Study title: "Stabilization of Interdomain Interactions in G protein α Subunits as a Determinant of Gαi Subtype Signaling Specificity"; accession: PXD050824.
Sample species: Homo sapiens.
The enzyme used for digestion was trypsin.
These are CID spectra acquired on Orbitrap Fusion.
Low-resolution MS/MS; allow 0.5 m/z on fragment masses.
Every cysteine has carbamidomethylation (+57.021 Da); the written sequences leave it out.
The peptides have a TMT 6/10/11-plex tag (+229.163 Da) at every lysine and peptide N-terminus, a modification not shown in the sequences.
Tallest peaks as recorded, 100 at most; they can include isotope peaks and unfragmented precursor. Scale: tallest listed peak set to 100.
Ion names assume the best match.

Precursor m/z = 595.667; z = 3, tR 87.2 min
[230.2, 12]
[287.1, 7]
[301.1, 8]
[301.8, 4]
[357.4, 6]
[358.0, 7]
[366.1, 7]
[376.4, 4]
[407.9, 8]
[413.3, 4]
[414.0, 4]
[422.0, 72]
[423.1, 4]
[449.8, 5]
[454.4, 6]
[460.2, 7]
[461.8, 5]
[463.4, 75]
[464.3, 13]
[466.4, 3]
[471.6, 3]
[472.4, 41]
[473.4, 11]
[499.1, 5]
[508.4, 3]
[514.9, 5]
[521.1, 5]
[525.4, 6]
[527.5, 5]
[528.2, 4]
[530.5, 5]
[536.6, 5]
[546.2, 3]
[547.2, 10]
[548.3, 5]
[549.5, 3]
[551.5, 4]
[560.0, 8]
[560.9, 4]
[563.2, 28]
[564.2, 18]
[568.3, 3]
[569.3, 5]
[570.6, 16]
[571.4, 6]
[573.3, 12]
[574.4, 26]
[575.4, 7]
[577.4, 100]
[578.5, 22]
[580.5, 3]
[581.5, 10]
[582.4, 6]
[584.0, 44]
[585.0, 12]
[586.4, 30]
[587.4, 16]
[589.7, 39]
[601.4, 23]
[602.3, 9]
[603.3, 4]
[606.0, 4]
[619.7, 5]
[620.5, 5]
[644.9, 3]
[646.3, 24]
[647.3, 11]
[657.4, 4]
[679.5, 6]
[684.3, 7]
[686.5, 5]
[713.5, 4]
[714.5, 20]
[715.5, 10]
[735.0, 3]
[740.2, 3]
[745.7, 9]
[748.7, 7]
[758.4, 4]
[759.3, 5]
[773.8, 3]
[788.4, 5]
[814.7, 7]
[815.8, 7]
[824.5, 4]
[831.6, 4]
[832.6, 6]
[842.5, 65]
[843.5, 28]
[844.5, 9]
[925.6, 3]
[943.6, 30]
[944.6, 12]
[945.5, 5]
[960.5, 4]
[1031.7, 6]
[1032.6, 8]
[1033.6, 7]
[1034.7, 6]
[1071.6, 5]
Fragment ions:
m/z 460.2: y4
m/z 547.2: y5
m/z 646.3: y6
m/z 1071.6: y10
m/z 601.4: b3
m/z 301.1: b3++
m/z 714.5: b4
m/z 570.6: b8++
m/z 584.0: y11-H2O++
m/z 573.3: a3
m/z 422.0: y8++ or b5++
m/z 463.4: y9-H2O++ or b6-H2O++
m/z 472.4: y9++ or b6++
m/z 842.5: y8 or b5
m/z 943.6: y9 or b6
m/z 589.7: prec-H2O+++
m/z 548.3: y5 M+1
m/z 602.3: b3 M+1
m/z 647.3: y6 M+1
m/z 715.5: b4 M+1
Rank 1: FSHIQTPVVSSTPR
Conf.: 99%
Chemical formula: C77[13C]4H130N21[15N]O23; Bond coverage: 5 of 13; From protein: Large ribosomal subunit protein bL35m (MRPL35, Q9NZE8); Species: Homo sapiens